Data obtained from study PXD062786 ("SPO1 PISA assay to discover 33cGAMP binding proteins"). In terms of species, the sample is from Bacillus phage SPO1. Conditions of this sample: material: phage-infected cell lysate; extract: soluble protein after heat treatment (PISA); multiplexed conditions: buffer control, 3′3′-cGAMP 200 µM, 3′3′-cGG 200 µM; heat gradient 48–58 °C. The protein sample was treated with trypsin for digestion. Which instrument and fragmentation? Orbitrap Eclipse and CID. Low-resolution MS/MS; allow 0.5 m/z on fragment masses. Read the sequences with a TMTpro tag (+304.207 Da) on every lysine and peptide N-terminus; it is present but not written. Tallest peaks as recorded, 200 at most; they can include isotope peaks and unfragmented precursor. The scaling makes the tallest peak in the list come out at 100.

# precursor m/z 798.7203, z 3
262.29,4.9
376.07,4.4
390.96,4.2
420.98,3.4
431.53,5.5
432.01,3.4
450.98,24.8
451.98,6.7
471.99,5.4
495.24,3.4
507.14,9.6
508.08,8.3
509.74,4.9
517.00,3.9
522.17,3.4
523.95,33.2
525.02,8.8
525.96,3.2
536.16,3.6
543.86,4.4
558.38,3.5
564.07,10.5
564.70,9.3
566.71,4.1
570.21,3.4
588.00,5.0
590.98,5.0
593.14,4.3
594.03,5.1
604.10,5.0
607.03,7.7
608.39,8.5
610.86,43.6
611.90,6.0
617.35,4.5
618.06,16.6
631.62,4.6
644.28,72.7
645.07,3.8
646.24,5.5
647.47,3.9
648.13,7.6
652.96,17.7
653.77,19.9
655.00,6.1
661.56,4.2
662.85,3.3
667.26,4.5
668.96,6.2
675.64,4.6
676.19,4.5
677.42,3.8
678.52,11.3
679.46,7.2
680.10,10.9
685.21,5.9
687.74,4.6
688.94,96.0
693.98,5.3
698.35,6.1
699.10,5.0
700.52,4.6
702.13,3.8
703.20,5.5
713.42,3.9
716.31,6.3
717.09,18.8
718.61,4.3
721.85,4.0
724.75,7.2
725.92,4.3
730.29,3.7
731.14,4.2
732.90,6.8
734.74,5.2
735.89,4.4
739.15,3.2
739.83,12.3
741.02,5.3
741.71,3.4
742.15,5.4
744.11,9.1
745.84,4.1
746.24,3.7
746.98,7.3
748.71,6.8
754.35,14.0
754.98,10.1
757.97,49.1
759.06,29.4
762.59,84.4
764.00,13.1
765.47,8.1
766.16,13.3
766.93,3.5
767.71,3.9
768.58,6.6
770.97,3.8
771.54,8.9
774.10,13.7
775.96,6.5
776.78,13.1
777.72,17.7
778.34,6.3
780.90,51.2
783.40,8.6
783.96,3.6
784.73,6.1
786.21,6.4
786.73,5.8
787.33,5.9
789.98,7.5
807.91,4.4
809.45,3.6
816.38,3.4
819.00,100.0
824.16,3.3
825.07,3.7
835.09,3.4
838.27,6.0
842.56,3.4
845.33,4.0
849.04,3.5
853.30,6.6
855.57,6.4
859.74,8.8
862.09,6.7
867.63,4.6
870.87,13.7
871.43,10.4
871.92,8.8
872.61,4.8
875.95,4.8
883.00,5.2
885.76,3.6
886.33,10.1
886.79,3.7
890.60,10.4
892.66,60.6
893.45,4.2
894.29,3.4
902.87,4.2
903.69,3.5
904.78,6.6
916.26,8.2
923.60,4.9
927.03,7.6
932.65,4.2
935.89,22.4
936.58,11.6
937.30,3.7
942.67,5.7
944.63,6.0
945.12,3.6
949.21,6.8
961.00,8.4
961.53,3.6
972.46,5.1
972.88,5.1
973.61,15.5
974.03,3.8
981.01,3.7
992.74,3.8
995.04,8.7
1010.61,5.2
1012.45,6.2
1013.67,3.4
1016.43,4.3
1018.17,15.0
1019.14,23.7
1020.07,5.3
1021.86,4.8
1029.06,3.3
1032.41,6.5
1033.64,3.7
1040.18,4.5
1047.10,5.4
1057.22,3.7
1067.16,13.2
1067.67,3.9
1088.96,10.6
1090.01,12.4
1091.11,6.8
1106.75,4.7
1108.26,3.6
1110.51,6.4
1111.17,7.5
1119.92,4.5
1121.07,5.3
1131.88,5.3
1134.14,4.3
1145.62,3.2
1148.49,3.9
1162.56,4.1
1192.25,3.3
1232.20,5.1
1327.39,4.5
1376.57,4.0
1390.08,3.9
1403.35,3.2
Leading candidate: TTPEEVGDTAAFLFSDM[+15.9949]SR
Confidence in the match: firm, 99%
PTMs: oxidation on M17; Chemical formula: C97[13C]7H161N23[15N]2O37S; Mass error: +0.4 ppm; Explained intensity: 39%; Observed mass: 2393.139 Da; Peptide ends: one end was not made by the enzyme; Order not fixed by the main ion series: G7-T9, A11-F12, D16-M17, S18-R19
Fragment assignments: b2+ 507.14, y4+ 523.95, y4+ M+1 525.02, b3+ 604.10, y5+ 610.86, y5+ M+1 611.90, b9++ 618.06, b10-H2O++ 644.28, b10++ 652.96, b11++ or y12++ 688.94, y13++ 717.09, y6+ 757.97, y6+ M+1 759.06, b12++ 762.59, b13++ 819.00, b5+ 862.09, b14++ 892.66, b15++ 935.89, y18++ 995.04, y8+ or b7+ 1018.17, b17++ 1067.16